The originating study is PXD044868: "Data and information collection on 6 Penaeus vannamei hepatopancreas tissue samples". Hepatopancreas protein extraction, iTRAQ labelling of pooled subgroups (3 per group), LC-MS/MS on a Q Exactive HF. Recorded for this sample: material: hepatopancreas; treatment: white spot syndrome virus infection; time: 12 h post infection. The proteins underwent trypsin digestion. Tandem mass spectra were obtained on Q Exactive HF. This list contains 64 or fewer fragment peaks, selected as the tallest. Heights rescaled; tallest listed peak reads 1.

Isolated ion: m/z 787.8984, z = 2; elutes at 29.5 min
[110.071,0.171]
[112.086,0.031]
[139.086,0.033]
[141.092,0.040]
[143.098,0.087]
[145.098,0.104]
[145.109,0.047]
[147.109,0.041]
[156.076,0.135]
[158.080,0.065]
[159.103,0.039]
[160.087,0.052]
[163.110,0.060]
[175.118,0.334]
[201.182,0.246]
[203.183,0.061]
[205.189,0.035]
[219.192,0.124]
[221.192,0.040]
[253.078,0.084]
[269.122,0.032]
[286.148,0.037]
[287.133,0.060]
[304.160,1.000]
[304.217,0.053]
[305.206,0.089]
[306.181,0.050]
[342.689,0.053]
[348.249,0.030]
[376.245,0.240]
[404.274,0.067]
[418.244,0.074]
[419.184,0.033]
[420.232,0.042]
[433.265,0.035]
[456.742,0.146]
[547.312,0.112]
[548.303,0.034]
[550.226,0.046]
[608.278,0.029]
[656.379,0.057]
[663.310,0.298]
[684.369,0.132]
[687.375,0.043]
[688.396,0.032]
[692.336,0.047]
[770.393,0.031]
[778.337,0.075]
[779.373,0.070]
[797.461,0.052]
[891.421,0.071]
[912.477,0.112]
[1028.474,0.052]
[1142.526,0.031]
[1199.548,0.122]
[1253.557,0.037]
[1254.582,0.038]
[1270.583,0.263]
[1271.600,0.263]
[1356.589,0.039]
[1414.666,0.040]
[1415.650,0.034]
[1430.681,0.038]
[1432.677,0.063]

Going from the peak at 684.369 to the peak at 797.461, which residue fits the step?
The difference is 113.092, which corresponds to leucine or isoleucine (L/I), residue mass 113.084.

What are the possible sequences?
- (itraq8)-AGNHIDIMN(deam)ER (secure, 99%)

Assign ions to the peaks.
mz,ion
175.12,y1
304.16,y2
419.18,y3
550.23,y4
663.31,y5
778.34,y6
891.42,y7
1028.47,y8
1142.53,y9
1199.55,y10
376.25,b1
433.27,b2
547.31,b3
684.37,b4
797.46,b5
912.48,b6
456.74,b6++
286.15,y2-H2O
287.13,y2-NH3
692.34,b10-NH3++
348.25,a1
656.38,a4
779.37,p-NH3++
110.07,imm. H
112.09,imm. R-NH3

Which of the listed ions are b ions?
b1, b2, b3, b4, b5 and b6.

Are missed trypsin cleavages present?
There are none.